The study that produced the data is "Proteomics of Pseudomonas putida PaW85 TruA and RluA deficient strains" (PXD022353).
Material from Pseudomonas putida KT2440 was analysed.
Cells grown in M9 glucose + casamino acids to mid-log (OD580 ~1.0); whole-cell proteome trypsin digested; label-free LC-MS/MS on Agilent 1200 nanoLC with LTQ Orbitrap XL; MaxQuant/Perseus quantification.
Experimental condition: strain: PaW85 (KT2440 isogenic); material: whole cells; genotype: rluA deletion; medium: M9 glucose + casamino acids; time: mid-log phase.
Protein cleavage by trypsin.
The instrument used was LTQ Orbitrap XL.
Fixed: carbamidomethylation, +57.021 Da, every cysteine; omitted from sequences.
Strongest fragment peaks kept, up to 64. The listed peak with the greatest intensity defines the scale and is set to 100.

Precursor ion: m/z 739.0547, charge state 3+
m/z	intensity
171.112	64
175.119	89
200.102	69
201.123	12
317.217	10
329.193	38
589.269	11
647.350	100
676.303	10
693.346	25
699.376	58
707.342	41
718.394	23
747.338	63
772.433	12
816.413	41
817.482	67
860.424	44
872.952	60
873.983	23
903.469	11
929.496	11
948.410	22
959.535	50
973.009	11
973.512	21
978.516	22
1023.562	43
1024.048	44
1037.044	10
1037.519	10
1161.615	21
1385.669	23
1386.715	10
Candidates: {"AAGASLLFVSHDQSLAPLFDR": "99%"}
Calculated mass: 2214.1433 Da; Matched intensity: 41%; Backbone bonds with an ion: 10 of 20; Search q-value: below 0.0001; Protein match: ABC efflux transporter, ATP-binding protein (PP_0507, Q88QI5); Position in protein: 200-220; Precursor neutral mass: 2214.142 Da
Labelled peaks:
m/z 175.119: y_1
m/z 647.350: y_5
m/z 718.394: y_6
m/z 1385.669: y_12
m/z 693.346: y_12^2+
m/z 816.413: y_14^2+
m/z 872.952: y_15^2+
m/z 929.496: y_16^2+
m/z 973.009: y_17^2+
m/z 1037.044: y_19^2+
m/z 200.102: b_3
m/z 973.512: y_17^2+ isotope